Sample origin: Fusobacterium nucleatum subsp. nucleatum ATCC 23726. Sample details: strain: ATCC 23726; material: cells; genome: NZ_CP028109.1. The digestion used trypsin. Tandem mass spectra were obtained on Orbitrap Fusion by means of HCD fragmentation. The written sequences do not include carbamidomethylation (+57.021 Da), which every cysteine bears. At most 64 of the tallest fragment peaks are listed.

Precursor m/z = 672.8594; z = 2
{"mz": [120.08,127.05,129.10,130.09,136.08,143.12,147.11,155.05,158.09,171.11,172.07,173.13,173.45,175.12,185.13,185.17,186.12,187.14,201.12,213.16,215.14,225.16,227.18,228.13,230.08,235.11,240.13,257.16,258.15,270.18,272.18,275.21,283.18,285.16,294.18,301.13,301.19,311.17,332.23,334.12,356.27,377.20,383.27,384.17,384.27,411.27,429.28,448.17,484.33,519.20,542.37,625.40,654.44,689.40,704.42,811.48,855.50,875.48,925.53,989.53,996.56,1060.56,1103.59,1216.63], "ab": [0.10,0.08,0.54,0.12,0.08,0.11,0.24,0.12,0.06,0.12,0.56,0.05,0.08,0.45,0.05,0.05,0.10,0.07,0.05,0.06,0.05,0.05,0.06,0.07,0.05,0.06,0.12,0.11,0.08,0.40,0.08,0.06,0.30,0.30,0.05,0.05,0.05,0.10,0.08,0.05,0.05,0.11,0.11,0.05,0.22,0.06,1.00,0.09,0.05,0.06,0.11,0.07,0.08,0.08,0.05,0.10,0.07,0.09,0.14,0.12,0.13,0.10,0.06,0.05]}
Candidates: {"GNLANWM(+15.99)IPGKK": "99%"}
PTMs: oxidation on M7
Chemical formula: C60H97N17O16S
Calculated mass: 1343.7020 Da
Intensity explained: 55%
Bond coverage: 10 of 11
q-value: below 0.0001
Matched peaks: 129.10 y1-H2O+ | 130.09 y1-NH3+ | 147.11 y1+ | 155.05 b2-NH3+ | 172.07 b2+ | 257.16 a3+ | 275.21 y2+ | 283.18 int(PGK) | 285.16 b3+ | 332.23 y3+ | 411.27 y4-H2O+ | 429.28 y4+ | 448.17 int(NWM(+15.99)) | 519.20 int(ANWM(+15.99)) | 542.37 y5+ | 625.40 y6-CH4SO+ | 689.40 y6+ | 811.48 y7-CH4SO+ | 875.48 y7+ | 925.53 y8-CH4SO+ | 989.53 y8+ | 996.56 y9-CH4SO+ | 1060.56 y9+
Probable co-eluting peptide: KLDNGITLITEK [z=2] - 377.20 y3+ | 704.42 y6+ | 855.50 b8+ | 1103.59 y10+